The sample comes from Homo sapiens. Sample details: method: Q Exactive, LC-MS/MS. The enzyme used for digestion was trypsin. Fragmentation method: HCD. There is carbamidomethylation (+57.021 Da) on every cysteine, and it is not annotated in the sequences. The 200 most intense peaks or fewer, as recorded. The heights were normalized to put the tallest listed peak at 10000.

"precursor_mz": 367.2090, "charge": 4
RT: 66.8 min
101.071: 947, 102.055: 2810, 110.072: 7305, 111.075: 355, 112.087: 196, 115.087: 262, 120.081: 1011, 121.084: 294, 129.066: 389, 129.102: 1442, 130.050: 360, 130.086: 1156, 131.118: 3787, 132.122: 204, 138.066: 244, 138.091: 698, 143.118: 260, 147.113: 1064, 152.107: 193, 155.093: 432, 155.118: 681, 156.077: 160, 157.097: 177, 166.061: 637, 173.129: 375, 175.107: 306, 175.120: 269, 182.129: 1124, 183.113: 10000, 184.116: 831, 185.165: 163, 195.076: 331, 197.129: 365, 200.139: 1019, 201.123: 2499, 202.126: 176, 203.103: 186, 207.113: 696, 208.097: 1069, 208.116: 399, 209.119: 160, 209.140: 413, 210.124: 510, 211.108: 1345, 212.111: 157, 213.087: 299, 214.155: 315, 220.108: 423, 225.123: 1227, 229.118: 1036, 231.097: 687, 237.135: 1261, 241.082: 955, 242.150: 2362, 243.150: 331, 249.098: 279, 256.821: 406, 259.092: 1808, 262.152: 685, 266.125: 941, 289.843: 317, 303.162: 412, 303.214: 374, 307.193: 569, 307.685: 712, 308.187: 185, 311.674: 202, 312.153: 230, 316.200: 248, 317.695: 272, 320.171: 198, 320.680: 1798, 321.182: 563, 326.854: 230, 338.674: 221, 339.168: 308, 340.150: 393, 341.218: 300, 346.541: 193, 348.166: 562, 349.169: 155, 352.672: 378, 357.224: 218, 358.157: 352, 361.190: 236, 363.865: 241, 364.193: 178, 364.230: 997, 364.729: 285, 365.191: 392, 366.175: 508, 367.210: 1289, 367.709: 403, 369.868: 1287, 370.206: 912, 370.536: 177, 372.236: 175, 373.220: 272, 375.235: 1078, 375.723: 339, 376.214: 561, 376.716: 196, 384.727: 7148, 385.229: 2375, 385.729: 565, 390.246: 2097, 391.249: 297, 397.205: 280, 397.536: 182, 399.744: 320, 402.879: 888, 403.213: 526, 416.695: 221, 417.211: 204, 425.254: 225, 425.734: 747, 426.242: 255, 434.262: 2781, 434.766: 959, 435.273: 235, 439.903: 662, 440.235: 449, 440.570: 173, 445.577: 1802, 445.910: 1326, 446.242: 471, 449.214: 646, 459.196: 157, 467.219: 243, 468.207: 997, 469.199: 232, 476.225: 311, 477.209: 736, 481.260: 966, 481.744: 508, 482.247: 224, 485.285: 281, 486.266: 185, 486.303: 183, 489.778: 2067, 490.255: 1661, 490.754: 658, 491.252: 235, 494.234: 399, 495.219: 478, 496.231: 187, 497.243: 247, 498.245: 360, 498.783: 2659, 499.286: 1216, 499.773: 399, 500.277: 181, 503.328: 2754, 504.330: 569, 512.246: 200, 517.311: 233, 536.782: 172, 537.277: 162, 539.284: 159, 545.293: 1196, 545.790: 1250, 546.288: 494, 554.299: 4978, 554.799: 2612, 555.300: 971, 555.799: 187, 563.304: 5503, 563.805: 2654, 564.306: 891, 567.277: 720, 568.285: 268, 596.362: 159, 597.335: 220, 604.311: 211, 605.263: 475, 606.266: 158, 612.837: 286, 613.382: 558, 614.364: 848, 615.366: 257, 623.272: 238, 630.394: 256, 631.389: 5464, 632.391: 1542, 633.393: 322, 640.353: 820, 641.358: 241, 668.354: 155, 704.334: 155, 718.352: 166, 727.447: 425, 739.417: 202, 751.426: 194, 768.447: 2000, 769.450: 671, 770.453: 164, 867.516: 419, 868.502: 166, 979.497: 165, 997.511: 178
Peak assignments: y_1 +K (147.113); y_2 +R (303.214); y_3 +S (390.246); y_4 +L (503.328); y_5 +Q (631.389); y_5++ (316.200); y_6 +H (768.447); y_6++ (384.727); y_6+++ (256.821); y_7 +V (867.516); y_7++ (434.262); y_7+++ (289.843); y_8++ +E (498.783); y_9++ +E (563.304); y_10++ +V (612.837); b_2 +LQ (242.150); b_3 +V (341.218); y_1-H2O (129.102); y_1-NH3 (130.086); y_3-H2O (372.236); y_3-NH3 (373.220); y_4-NH3 (486.303); y_5-H2O (613.382); y_5-NH3 (614.364); y_5-H2O++ (307.193); y_5-NH3++ (307.685); y_6-NH3 (751.426); y_6-H2O++ (375.723); y_6-NH3++ (376.214); y_7-H2O++ (425.254); y_8-H2O++ (489.778); y_9-H2O++ (554.299); y_11-NH3++ (668.354); b_2-NH3 (225.123); a_2 (214.155); p++++ (367.210); internal-LS-CO (173.129); internal-LS-H2O (183.113); internal-LS (201.123); internal-VH-CO (209.140); internal-VE-H2O (211.108); internal-VE (229.118); internal-EE-CO (231.097); internal-VH (237.135); internal-EE-H2O (241.082); internal-EE (259.092); internal-HQ (266.125); internal-EVH-H2O (348.166); internal-LSR (357.224); internal-VHQ (365.191); internal-EVH (366.175); internal-QLSR (485.285); internal-EVHQ (494.234); internal-EEVH (495.219); immonium Q (101.071); immonium E (102.055); immonium H (110.072); immonium R-NH3 (112.087); immonium H isotope (111.075); internal-LS-H2O isotope (184.116); internal-LS isotope (202.126); internal-VE-H2O isotope (212.111); y_5-NH3++ isotope (308.187); internal-EVH-H2O isotope (349.169); y_6-NH3++ isotope (376.716); y_6++ isotope (385.229); y_6++ 2nd isotope (385.729); y_3 isotope (391.249); y_7++ isotope (434.766); y_8++ isotope (499.286); y_4 isotope (504.330); y_9-H2O++ isotope (554.799); y_9-H2O++ 2nd isotope (555.300); y_9-H2O++ 3rd isotope (555.799); y_9++ isotope (563.805); y_9++ 2nd isotope (564.306); y_5-NH3 isotope (615.366); y_5 isotope (632.391); y_5 2nd isotope (633.393); y_6 isotope (769.450); y_6 2nd isotope (770.453)
Putative peptide: LQVEEVHQLSRK, 99%
PTMs: none; Chemical formula: C63H108N20O20; Calculated monoisotopic mass: 1464.8049 Da; Precursor mass error: +1.4 ppm; Intensity explained: 65%; Protein's organism: Homo sapiens; Neutral mass: 1464.807 Da; Residues whose order the peaks leave open: L1-Q2